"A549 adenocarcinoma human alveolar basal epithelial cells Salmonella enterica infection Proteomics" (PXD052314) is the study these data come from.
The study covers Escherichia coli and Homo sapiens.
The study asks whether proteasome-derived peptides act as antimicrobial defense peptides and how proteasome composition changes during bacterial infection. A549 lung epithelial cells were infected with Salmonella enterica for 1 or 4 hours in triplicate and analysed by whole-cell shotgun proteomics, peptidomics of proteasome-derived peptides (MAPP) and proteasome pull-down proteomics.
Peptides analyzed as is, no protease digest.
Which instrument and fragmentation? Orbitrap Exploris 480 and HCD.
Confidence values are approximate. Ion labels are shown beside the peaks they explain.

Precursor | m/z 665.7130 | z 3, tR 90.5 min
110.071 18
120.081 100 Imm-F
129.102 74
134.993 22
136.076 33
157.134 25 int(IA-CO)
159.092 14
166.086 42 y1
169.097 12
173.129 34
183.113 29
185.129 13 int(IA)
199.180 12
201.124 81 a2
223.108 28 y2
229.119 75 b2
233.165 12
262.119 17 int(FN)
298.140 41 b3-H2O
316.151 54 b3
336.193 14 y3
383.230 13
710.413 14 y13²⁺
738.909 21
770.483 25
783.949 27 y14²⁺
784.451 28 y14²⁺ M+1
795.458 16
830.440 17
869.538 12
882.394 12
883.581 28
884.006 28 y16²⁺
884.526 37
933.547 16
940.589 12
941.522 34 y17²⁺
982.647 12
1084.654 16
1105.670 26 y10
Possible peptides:
1. IDSLFNTVTDKKIAILGF (0.99)
Molecular formula: C93H151N21O27 | Bonds covered: 9 of 17 | Taxon: Homo sapiens